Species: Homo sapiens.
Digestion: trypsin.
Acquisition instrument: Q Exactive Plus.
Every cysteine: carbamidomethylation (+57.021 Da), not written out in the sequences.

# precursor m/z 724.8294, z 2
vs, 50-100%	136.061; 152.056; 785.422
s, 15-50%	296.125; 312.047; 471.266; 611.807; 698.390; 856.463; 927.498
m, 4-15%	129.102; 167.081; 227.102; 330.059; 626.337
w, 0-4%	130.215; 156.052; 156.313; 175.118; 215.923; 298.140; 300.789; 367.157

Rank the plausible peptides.
- GAS[+79.9663]PEAASGGLPQAR | 0.99

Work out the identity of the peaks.
- 175.118: y1
- 227.102: internal PE
- 298.140: internal PEA
- 471.266: y4
- 611.807: y13-H3PO4^2+
- 698.390: y7
- 785.422: y8
- 856.463: y9
- 927.498: y10

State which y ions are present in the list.
y1, y4, y7, y8, y9 and y10.